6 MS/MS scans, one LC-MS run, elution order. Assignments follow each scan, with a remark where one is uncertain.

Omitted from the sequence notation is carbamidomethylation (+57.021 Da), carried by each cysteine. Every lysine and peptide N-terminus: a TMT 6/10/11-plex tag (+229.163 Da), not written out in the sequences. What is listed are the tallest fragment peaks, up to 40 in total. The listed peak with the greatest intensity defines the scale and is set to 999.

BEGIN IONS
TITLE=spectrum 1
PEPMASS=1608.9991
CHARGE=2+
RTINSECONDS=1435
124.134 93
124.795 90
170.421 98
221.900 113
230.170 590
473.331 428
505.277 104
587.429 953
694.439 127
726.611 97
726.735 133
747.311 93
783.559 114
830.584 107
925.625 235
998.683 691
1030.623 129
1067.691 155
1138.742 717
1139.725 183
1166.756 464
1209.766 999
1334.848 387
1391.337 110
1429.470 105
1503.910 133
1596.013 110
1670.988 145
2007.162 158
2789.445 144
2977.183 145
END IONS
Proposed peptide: KPVAAAAAAPAPAPAPAPAPAPAKPK selected as M+1
Confidence: strong, 90%
Peak labels:
  230.170 cleaved tag
  473.331 y2
  505.277 internal-PAPAPA
  587.429 b1
  783.559 b3
  830.584 y3
  925.625 b5
  998.683 y5
  1067.691 b7
  1138.742 b8
  1166.756 y7
  1209.766 b9
  1334.848 y9

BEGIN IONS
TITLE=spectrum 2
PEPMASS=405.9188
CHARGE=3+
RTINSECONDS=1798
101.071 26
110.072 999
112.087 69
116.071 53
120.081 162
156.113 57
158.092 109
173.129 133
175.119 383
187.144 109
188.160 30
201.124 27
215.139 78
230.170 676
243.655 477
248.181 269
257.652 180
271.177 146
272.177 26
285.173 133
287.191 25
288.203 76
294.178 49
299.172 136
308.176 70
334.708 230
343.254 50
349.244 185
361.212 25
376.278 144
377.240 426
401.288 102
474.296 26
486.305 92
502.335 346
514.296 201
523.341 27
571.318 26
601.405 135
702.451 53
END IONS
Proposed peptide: FHTVTLLR
Confidence: very strong, 99%
Peak labels:
  110.072 H immonium
  112.087 R-NH3 immonium
  120.081 F immonium
  158.092 y1-NH3
  173.129 internal-TV-CO
  175.119 y1
  187.144 internal-TL-CO
  201.124 internal-TV
  215.139 internal-TL
  230.170 cleaved tag
  257.652 b2 2+
  271.177 y2-NH3
  288.203 y2
  299.172 b3-H2O 2+
  308.176 b3 2+
  349.244 a1
  377.240 b1
  401.288 y3
  486.305 a2
  502.335 y4
  514.296 b2
  601.405 y5
  702.451 y6

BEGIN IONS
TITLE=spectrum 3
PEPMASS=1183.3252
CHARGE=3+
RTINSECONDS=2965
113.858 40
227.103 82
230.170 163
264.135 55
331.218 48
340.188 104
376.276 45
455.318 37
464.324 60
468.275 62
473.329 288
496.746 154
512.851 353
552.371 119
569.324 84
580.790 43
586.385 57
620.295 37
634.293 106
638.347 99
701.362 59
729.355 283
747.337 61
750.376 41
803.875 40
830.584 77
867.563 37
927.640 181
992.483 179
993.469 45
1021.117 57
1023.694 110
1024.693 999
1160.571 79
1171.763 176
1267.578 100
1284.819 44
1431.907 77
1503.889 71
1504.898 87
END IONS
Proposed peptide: THTCPP[Oxidation]CPAPELLGGPSVFLFPPKPK
Confidence: very weak, 25%
Competing matches: THTCP[Oxidation]PCPAPELLGGPSVFLFPPKPK (very weak, 25%); THTCPPCP[Oxidation]APELLGGPSVFLFPPKPK (very weak, 25%); other (very weak, 25%)
The site of the modification is ambiguous.
Peak labels (top candidate):
  227.103 internal-PE
  230.170 cleaved tag
  331.218 b1
  340.188 internal-PEL
  376.276 y1
  455.318 y2-H2O
  464.324 y4 2+
  468.275 b2
  473.329 y2
  512.851 y5 2+
  552.371 internal-PPK
  569.324 b3
  586.385 y6 2+
  634.293 b9 2+
  701.362 a4
  729.355 b4
  747.337 b11 2+
  803.875 b12 2+
  830.584 y3
  927.640 y4
  1024.693 y5
  1171.763 y6
  1267.578 b9
  1431.907 y8

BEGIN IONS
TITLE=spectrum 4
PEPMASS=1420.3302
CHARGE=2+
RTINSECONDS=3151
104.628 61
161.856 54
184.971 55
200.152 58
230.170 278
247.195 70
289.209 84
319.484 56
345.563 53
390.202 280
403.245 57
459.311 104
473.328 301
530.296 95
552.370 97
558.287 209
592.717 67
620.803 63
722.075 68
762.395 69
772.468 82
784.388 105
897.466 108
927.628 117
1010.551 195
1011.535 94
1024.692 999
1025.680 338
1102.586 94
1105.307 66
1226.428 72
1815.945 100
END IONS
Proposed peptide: CPAPELLGGPSVFLFPPKPK selected as M+1
Confidence: strong, 90%
Peak labels:
  230.170 cleaved tag
  390.202 b1
  473.328 y2
  530.296 a3
  552.370 internal-PPK
  558.287 b3
  784.388 b5
  897.466 b6
  927.628 y4
  1010.551 b7
  1024.692 y5

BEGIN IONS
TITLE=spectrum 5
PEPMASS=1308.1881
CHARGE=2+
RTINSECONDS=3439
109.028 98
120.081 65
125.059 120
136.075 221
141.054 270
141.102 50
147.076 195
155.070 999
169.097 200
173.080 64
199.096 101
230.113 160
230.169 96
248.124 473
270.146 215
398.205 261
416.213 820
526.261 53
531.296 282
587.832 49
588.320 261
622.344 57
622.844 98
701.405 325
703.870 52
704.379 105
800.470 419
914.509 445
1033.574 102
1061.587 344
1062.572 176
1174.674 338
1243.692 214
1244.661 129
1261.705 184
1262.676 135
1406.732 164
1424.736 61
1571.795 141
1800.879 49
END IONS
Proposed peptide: AGTELVNFLSYFVELGTQPATQ selected as M+1
Confidence: very strong, 99%
Peak labels:
  120.081 F immonium
  136.075 Y immonium
  141.102 internal-PA-CO
  147.076 y1
  169.097 internal-PA
  230.113 y2-H2O
  230.169 cleaved tag
  248.124 y2
  270.146 internal-PAT
  398.205 y4-H2O
  416.213 y4
  526.261 y5-H2O
  588.320 b4
  701.405 b5
  800.470 b6
  914.509 b7
  1061.587 b8
  1174.674 b9
  1243.692 b10-H2O
  1244.661 b10-NH3
  1261.705 b10
  1406.732 b11-H2O

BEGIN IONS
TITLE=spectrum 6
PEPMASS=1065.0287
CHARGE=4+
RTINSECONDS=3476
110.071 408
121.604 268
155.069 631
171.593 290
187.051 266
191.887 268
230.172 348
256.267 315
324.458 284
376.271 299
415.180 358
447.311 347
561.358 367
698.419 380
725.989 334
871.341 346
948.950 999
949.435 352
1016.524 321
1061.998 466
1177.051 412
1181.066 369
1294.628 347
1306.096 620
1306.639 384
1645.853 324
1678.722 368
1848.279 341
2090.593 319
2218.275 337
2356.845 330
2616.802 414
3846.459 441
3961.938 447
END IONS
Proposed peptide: TPEVTCVVVDVSHEDPEVQFN[Deamidated]WYVDGVEVHNAK
Confidence: moderate, 80%
Competing matches: TPEVTCVVVDVSHEDPEVQ[Deamidated]FNWYVDGVEVHNAK (very weak, 5%); other (very weak, 15%)
The site of the modification is ambiguous.
Peak labels (top candidate):
  110.071 H immonium
  376.271 y1
  447.311 y2
  561.358 y3
  698.419 y4
  948.950 b15 2+
  1016.524 b7
  1061.998 b17 2+
  1181.066 y18 2+
  1294.628 b32 3+
  1306.639 b21 2+
  1645.853 y12

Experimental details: Origin (species): Homo sapiens. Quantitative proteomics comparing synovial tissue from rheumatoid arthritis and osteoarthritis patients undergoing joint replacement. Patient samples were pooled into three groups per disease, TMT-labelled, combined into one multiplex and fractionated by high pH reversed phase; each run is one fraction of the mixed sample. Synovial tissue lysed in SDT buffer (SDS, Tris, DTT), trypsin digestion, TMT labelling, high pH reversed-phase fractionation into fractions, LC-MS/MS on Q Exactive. Conditions of this sample: run type: fraction series; material: synovial tissue; mixed groups: rheumatoid arthritis pools and osteoarthritis pools; extract: high pH reversed-phase peptide fraction. Proteins were subjected to digestion with trypsin. Mass spectrometer Q Exactive, fragmentation HCD.